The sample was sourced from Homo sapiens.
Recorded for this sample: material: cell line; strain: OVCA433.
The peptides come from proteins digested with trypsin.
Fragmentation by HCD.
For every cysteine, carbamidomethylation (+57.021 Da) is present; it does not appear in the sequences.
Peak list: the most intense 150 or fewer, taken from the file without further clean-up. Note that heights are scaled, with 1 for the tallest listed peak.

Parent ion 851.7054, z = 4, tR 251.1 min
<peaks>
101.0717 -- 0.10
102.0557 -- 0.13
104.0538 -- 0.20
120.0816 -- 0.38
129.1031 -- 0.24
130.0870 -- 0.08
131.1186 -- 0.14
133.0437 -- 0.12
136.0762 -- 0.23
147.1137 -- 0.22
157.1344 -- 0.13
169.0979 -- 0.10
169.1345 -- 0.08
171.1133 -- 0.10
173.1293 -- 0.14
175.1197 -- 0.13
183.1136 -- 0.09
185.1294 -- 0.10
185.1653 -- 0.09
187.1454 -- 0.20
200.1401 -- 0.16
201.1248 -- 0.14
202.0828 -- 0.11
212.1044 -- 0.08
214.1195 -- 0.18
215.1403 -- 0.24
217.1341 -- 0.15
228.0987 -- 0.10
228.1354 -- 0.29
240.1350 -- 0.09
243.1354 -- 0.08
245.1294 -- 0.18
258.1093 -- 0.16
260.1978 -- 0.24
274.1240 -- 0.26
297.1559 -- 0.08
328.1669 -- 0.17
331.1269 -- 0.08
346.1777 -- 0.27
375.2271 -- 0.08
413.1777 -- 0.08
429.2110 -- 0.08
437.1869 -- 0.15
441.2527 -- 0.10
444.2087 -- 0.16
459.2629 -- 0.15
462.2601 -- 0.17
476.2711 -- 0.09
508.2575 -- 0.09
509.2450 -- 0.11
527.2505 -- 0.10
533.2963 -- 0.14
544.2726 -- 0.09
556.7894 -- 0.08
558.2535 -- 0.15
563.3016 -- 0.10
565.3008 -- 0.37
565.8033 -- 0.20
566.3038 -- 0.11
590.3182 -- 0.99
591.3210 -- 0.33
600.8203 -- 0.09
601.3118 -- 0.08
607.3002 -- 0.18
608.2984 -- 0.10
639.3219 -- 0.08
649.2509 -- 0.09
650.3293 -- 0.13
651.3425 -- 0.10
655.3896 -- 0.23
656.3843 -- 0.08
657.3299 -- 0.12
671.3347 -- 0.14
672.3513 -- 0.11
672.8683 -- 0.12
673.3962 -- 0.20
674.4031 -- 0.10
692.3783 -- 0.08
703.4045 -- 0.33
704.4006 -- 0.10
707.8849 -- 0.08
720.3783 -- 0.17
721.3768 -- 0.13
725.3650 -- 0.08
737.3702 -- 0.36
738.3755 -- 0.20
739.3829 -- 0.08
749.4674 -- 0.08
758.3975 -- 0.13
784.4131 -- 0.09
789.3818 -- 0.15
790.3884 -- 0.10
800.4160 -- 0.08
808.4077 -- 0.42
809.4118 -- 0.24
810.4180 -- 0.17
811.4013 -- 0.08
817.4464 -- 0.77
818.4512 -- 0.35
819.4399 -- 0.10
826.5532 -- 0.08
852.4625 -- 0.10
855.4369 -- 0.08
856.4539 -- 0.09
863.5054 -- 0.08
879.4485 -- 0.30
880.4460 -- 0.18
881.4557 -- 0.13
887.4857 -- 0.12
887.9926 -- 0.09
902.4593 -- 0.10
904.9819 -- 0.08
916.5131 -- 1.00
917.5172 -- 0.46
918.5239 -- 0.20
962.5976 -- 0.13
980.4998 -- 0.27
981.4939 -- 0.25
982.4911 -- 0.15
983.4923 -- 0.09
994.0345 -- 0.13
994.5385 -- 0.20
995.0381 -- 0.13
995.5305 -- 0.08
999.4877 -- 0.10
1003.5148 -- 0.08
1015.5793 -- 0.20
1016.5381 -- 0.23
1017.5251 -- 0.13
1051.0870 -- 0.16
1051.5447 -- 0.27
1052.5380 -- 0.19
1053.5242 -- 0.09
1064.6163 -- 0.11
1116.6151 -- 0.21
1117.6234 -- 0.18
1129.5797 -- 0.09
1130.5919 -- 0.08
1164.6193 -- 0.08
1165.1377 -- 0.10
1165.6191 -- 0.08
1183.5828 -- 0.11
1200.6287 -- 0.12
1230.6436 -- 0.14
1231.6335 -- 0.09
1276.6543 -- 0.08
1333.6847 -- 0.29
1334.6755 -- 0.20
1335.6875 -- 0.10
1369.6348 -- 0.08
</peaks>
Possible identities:
- LTPFTISENLNLALNSASAIGCTVVNIGASDLK - probable
Mods: only the fixed ones | Elemental formula: C148H247N39O50S | Calculated monoisotopic mass: 3402.7705 Da | Intensity explained: 37% | From protein: Plastin-1 (PLS1, Q14651) | Residues: 187-219 | Measured neutral mass: 3402.792 Da
Peaks accounted for: 147.1137 y1, 260.1978 y2, 375.2271 y3, 462.2601 y4, 533.2963 y5, 590.3182 y6, 703.4045 y7, 817.4464 y8, 916.5131 y9, 1015.5793 y10, 1276.6543 y12, 1333.6847 y13, 215.1403 b2, 459.2629 b4, 673.3962 b6, 1003.5148 b9, 1230.6436 b11, 129.1031 y1-H2O, 130.0870 y1-NH3, 800.4160 y8-NH3, 441.2527 b4-H2O, 655.3896 b6-H2O, 187.1454 a2, 328.1669 internal TPF-H2O, 331.1269 internal SEN, 346.1777 internal TPF, 444.2087 internal ISEN, 102.0557 E immonium, 120.0816 F immonium, 133.0437 C(cam) immonium, 591.3210 y6 iso1, 674.4031 b6 iso1, 818.4512 y8 iso1, 917.5172 y9 iso1, 918.5239 y9 iso2